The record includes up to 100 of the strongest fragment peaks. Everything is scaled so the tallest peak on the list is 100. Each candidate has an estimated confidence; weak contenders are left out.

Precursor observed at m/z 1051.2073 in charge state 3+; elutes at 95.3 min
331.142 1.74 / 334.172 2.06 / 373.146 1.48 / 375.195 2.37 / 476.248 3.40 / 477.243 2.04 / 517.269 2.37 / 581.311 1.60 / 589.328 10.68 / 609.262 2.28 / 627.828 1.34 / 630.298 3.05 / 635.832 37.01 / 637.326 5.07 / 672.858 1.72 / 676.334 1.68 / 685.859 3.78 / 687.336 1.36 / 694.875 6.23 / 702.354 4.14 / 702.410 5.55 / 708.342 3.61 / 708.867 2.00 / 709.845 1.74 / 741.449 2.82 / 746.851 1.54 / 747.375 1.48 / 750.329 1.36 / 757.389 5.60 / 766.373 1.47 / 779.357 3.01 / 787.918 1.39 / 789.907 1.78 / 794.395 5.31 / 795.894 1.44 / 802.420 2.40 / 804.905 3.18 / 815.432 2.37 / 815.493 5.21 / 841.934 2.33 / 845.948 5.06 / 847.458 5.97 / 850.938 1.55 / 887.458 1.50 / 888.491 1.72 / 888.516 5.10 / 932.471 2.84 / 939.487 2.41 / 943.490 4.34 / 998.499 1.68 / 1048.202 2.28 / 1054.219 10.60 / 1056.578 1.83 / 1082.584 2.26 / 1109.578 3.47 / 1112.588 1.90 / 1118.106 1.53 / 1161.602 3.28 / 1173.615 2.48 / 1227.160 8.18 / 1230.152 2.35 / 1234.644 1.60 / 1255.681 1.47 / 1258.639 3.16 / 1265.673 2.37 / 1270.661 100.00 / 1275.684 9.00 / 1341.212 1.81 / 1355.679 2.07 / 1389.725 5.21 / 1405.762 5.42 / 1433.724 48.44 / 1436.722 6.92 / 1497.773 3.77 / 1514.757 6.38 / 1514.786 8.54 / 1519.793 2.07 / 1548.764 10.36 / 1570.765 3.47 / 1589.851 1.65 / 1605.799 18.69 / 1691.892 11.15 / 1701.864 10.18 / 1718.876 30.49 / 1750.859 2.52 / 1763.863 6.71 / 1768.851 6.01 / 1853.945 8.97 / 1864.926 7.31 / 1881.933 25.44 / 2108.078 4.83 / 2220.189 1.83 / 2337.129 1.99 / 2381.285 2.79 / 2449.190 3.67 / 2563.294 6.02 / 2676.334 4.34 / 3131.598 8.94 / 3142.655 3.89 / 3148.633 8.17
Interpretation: KIGLSELFDSANLC(+57.02)GLYPDNELLLTEAR (firm)
Mods: carbamidomethylation on C14; Mass error: +3.0 ppm; Bond coverage: 14 of 27; Precursor neutral mass: 3150.600 Da; Order not shown by the fragments: K1-L7, D9-A11, N12-L13, D19-E21, E26-R28
Peak annotations: y3 +EAR (375.195) | y4 +T (476.248) | y5 +L (589.328) | y6 +L (702.410) | y7 +L (815.493) | y10 +DNE (1173.615) | y11 +P (1270.661) | y11^2 (635.832) | y12 +Y (1433.724) | y14^2 +GL (802.420) | y15 +C(+57.02) (1763.863) | b7 (741.449) | b8 +F (888.516) | b11 +DSA (1161.602) | b11^2 (581.311) | b13^2 +NL (694.875) | b14 +C(+57.02) (1548.764) | b15 +G (1605.799) | b16 +L (1718.876) | b17 +Y (1881.933) | b21 (2337.129) | b23 +LL (2563.294) | b24 +L (2676.334) | y12-NH3^2 (708.867) | b12-NH3 (1258.639) | b13-H2O^2 (685.859) | b14-NH3^2 (766.373) | b15-H2O^2 (794.395) | b16-NH3 (1701.864) | b16-H2O^2 (850.938) | b17-NH3 (1864.926) | b17-H2O^2 (932.471) | a17 (1853.945) | int. LC(+57.02)G (331.142)

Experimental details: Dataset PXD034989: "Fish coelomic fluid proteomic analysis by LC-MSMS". Digest: trypsin. Run on timsTOF Pro.